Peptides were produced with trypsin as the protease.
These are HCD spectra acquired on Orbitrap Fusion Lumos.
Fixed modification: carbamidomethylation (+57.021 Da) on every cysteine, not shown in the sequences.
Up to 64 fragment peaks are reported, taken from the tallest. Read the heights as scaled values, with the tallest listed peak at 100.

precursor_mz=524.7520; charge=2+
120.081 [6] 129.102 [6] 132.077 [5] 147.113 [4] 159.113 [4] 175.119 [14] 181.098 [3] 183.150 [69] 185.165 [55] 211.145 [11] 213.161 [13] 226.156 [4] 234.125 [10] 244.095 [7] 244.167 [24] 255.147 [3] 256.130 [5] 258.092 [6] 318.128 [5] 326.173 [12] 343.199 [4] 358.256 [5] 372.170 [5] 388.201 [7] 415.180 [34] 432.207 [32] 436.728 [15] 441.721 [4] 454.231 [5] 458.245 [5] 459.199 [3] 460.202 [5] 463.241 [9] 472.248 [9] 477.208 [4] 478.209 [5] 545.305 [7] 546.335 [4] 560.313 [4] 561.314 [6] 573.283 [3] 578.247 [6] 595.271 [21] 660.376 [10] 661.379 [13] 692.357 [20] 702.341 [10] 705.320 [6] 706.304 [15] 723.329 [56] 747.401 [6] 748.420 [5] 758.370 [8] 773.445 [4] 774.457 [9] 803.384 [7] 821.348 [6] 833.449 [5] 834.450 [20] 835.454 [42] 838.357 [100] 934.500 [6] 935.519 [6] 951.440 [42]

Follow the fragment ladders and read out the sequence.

Since the precursor at m/z 524.7520 has charge 2+, its neutral mass is 1047.489 Da.

y series, reading in from the C-terminus, initial value water plus a proton (19.018):
y1 175.119: +156.101 = R
y3 432.207: +257.088 = a gap, perhaps C(+57.02) + P, or E + Q
y4 595.271: +163.064 = Y
y5 723.329: +128.058 = Q
y6 838.357: +115.028 = D
y7 951.440: +113.083 = L/I
From the last y ion to the intact peptide (MH+): 97.06 = P

b ions in order from the N-terminus, measured from a proton (1.007):
b2 211.145: +210.138 = a gap, perhaps L/I + P
b3 326.173: +115.028 = D
b4 454.231: +128.058 = Q

Result: PLDQY<gap 257.088>R, incomplete where a mass is shown. Any L could be I.

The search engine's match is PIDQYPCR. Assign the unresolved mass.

- PC[Carbamidomethyl]: calculated 257.083, observed 257.088
The whole peptide comes to 1047.481 Da, against 1047.489 measured.

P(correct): 0.90
Interpreted peaks:
- 175.12: y1
- 432.21: y3
- 595.27: y4
- 723.33: y5
- 838.36: y6
- 951.44: y7
- 211.15: b2
- 326.17: b3
- 454.23: b4
- 318.13: y2-NH3
- 415.18: y3-NH3
- 578.25: y4-NH3
- 706.30: y5-NH3
- 183.15: a2
- 244.10: internal DQ
- 258.09: internal PC